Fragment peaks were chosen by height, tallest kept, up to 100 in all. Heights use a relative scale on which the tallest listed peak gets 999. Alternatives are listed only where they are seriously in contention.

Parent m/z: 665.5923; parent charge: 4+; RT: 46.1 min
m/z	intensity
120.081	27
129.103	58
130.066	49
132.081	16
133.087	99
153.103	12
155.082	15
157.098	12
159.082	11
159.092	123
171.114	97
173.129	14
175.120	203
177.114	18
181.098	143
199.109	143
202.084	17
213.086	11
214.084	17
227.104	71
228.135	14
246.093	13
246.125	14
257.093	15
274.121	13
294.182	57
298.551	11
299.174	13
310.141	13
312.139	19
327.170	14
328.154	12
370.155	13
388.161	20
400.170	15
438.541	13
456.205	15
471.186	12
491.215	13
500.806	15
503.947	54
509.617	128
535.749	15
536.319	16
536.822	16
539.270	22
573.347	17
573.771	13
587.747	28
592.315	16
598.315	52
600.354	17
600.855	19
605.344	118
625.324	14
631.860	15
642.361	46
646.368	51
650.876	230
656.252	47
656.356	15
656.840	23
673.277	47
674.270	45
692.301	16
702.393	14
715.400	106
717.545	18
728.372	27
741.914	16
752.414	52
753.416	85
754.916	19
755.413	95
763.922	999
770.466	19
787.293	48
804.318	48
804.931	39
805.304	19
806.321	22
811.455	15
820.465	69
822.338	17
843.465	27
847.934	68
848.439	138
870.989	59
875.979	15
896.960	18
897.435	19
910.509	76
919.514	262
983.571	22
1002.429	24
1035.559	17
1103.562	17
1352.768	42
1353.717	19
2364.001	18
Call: WSNMATMPTLPETQAGIKEEIRR
Assignment confidence: 99%
Not ruled out: -
Modified residues: none
Formula: C114H187N33O36S2
Calculated monoisotopic mass: 2658.3258 Da
Precursor mass error: +5.4 ppm
Bond coverage: 15 of 22
Protein match: RalA-binding protein 1 (RALBP1, Q15311)
Location: 382-404
Species: Homo sapiens
Measured neutral mass: 2658.340 Da
Peak labels: 175.120 (y1); 573.347 (y4); 702.393 (y5); 500.806 (y8^2); 536.319 (y9^2); 600.354 (y10^2); 650.876 (y11^2); 715.400 (y12^2); 763.922 (y13^2); 509.617 (y13^3); 820.465 (y14^2); 870.989 (y15^2); 919.514 (y16^2); 1035.559 (y18^2); 274.121 (b2); 388.161 (b3); 822.338 (b7); 983.571 (y8-NH3); 642.361 (y11-NH3^2); 754.916 (y13-H2O^2); 755.413 (y13-NH3^2); 811.455 (y14-H2O^2); 910.509 (y16-H2O^2); 370.155 (b3-H2O); 673.277 (b6-H2O); 674.270 (b6-NH3); 804.318 (b7-H2O); 805.304 (b7-NH3); 1002.429 (b9-H2O); 246.125 (a2); 171.114 (GI internal); 181.098 (PT-H2O internal); 199.109 (PT internal); 202.084 (SN internal); 227.104 (PE internal); 246.093 (NM internal); 310.141 (PET-H2O internal); 328.154 (PET internal); 159.092 (Imm-W); 536.822 (y9^2 iso1); 600.855 (y10^2 iso1)

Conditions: The sample was taken from Homo sapiens. Digestion was done with trypsin. Peptide fragmentation: HCD.